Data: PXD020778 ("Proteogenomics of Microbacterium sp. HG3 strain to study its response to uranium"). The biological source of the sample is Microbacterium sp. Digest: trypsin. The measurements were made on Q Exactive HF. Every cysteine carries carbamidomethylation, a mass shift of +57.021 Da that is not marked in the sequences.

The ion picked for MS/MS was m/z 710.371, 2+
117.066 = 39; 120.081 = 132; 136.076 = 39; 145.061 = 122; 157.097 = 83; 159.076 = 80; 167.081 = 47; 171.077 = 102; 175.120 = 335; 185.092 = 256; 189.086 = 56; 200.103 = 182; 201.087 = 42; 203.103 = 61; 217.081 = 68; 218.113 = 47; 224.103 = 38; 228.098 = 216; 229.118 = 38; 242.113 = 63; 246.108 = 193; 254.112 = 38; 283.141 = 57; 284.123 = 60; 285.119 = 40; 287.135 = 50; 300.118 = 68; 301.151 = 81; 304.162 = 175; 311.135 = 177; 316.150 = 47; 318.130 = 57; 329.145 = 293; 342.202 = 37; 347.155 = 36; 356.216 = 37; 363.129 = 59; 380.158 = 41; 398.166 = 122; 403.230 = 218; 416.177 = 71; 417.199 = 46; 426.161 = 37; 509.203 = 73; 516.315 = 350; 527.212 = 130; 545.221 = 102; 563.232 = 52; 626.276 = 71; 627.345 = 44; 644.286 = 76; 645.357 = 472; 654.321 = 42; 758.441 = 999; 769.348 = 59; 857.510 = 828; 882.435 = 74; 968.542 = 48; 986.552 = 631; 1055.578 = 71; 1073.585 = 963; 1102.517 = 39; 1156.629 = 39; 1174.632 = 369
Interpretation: SGTTSEVLELVER (99%)
Modifications: none
Formula: C59H102N16O24
Cleavages seen: 11 of 12
Observed mass: 1418.727 Da
Order taken from the database: S1-G2
Marked peaks: y1 175.120, y2 304.162, y3 403.230, y4 516.315, y5 645.357, y6 758.441, y7 857.510, y8 986.552, y9 1073.585, y10 1174.632, b2 145.061, b3 246.108, b4 347.155, b6 563.232, y2-NH3 287.135, y5-H2O 627.345, y8-H2O 968.542, y9-H2O 1055.578, y10-H2O 1156.629, b3-H2O 228.098, b4-H2O 329.145, b5-H2O 416.177, b6-H2O 545.221, b7-H2O 644.286, a2 117.066, a3 218.113, GT internal 159.076, TS-H2O internal 171.077, TT-H2O internal 185.092, TS internal 189.086, TT internal 203.103, SE internal 217.081, EV internal 229.118, TSE-H2O internal 300.118, SEV internal 316.150, TSE internal 318.130, EVL internal 342.202, LEL internal 356.216, TSEV internal 417.199